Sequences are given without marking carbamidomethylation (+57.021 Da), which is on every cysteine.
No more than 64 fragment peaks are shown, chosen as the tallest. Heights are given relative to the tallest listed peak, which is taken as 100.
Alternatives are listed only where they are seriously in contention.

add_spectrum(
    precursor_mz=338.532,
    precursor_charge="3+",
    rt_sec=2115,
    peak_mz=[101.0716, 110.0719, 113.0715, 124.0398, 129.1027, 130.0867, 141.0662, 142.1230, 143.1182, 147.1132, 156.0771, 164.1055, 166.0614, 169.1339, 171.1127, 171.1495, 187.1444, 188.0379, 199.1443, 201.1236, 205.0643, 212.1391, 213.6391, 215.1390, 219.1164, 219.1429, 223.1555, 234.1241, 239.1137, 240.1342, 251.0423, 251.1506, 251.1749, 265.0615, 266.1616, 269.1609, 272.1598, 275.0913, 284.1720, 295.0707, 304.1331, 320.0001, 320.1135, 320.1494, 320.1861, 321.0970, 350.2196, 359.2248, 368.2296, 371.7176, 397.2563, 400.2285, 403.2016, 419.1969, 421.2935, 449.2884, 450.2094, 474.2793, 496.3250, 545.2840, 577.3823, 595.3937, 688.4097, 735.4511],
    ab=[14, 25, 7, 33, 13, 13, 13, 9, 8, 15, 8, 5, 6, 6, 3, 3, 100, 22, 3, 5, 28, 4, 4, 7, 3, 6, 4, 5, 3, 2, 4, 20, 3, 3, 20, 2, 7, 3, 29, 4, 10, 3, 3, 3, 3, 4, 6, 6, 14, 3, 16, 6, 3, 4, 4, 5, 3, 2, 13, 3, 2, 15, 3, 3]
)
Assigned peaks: no ion series assigned
Proposed peptides: none found

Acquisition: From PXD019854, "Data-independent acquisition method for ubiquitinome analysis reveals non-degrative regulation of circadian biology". The sample is from Homo sapiens. The sample: strain: U2OS; material: cells; treatment: MG132 (proteasome inhibitor); dose: 10 µM; time: 4 h; medium: DMEM with 10% fetal bovine serum; extract: diGly (K-ε-GG) antibody enrichment; fraction: pool P1. Proteins were proteolysed with trypsin. Fragmentation by HCD; spectra measured on Q Exactive.